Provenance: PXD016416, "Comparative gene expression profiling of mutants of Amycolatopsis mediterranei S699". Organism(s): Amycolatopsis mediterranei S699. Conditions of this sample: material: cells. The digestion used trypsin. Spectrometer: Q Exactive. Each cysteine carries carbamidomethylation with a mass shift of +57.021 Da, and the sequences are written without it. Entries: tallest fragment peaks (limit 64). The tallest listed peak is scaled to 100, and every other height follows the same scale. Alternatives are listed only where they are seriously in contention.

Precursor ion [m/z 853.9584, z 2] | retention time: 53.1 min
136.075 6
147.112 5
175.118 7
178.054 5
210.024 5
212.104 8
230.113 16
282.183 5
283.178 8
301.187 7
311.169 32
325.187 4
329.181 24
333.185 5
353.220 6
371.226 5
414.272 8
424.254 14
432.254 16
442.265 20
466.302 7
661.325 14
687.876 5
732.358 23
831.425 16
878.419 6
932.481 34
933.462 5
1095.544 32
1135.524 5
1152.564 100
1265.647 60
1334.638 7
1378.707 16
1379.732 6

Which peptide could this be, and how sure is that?
AASVILGYTVANDVSAR
Confidence: firm
Other candidates: none

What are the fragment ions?
136.075 immonium Y
175.118 y(1)
212.104 b(3)-H2O
230.113 b(3)
301.187 a(4)
311.169 b(4)-H2O
329.181 b(4)
333.185 y(3)
371.226 internal-ASVI
414.272 a(5)
424.254 b(5)-H2O
432.254 y(4)
442.265 b(5)
661.325 y(6)
732.358 y(7)
831.425 y(8)
932.481 y(9)
1095.544 y(10)
1135.524 y(11)-NH3
1152.564 y(11)
1265.647 y(12)
1378.707 y(13)

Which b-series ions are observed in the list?
b3, b4 and b5.

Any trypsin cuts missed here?
None were missed.